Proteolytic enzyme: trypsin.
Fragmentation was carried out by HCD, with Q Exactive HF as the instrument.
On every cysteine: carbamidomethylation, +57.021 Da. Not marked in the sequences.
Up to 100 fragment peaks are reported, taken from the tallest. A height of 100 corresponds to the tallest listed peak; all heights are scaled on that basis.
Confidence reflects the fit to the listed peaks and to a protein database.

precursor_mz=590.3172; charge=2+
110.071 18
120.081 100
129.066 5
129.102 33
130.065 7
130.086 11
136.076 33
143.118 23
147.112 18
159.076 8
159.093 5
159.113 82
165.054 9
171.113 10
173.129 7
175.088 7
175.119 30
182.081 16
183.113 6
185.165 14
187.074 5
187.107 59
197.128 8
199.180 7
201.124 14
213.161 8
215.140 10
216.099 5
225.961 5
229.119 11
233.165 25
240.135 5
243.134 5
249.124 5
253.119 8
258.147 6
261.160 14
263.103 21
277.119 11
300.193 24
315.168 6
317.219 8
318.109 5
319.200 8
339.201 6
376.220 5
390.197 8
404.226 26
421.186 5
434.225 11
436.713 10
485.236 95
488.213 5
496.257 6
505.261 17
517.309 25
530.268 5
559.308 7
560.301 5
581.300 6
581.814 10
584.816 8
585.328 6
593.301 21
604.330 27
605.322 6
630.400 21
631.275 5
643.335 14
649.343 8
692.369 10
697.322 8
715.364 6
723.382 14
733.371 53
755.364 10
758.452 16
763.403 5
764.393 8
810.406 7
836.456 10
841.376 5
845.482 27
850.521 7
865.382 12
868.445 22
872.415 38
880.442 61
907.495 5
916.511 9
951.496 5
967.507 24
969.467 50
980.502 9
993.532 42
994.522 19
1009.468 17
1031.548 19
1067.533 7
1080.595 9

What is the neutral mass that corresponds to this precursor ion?
1178.620 Da, from (m/z − 1.00728) × 2.

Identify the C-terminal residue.
Lysine, symbol K.

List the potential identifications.
SVLFEVADATK
ID confidence: almost certain

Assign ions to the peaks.
Imm-F 120.08
y1-H2O 129.10
y1-NH3 130.09
y1 147.11
a2 159.11
b2 187.11
b3 300.19
y3 319.20
y4 434.23
y5 505.26
y6 604.33
y7-H2O 715.36
y7 733.37
y8 880.44
y9 993.53

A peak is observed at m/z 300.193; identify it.
m/z 300.193 is due to b3, that is, the first 3 residues (SVL), charge 1+.

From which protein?
phosphoethanolamine N-methyltransferase (F2P81_008015, A0A6A4T721), residues 325 to 335 (other genes whose proteins hold it: 2).

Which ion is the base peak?
m/z: 120.081 | Ion: Imm-F | Description: the immonium ion of phenylalanine